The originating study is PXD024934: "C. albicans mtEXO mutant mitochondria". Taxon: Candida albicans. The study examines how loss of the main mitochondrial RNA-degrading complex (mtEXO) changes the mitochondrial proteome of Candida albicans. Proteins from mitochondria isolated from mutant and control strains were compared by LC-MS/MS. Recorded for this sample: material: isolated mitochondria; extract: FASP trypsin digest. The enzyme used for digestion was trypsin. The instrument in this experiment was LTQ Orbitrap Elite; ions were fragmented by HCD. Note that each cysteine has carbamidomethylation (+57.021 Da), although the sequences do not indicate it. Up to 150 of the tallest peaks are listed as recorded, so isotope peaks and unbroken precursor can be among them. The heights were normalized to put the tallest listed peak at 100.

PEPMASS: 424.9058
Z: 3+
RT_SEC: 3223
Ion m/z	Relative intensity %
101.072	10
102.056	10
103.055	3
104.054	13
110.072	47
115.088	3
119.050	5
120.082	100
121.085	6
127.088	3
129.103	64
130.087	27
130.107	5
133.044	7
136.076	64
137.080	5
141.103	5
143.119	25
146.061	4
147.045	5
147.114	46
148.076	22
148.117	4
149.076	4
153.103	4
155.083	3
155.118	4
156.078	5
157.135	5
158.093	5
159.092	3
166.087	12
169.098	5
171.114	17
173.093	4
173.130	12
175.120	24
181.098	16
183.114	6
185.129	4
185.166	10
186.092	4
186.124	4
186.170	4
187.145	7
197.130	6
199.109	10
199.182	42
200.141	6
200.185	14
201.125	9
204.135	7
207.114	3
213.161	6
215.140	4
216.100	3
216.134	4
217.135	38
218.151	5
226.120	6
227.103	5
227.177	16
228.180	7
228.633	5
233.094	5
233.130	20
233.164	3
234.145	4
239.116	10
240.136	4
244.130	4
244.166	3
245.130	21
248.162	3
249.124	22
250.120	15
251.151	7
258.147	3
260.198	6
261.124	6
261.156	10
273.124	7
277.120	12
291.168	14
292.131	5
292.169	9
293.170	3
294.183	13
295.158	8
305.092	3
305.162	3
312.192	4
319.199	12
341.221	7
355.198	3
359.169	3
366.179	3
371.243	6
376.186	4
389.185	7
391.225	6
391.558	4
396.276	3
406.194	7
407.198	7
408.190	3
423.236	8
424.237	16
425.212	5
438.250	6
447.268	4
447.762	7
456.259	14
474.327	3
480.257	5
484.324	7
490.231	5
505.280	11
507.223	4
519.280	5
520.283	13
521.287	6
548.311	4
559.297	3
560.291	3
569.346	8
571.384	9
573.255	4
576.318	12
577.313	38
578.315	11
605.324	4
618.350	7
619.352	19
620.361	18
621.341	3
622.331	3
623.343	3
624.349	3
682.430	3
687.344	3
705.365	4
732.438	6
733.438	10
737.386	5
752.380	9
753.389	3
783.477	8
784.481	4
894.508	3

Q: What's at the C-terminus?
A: That is lysine (K).

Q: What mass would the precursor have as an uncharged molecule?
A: 1271.696 Da, the result of (m/z minus 1.00728) times 3.

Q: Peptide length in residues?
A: It has 11 residues.

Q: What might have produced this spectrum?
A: TPYQTLLHTAK
Certainty: 0.99

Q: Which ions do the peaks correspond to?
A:
101.07,imm(Q)
110.07,imm(H)
129.10,y1-18
130.09,y1-17
130.11,y1-18 13C
136.08,imm(Y)
137.08,imm(Y) 13C
147.11,y1
148.12,y1 13C
171.11,a2
181.10,b2-18
199.11,b2
200.14,y2-18
201.13,y2-17
218.15,y2
228.63,y4^2
319.20,y3
389.19,internal-PYQ
391.23,y10^3
391.56,y10^3 13C
423.24,internal-LHTA
438.25,y4-18
447.27,y8-18^2
447.76,y8-17^2
456.26,y4
490.23,b4
519.28,b9-18^2
569.35,y5
682.43,y6
687.34,b6-17
783.48,y7
784.48,y7 13C
894.51,y8-17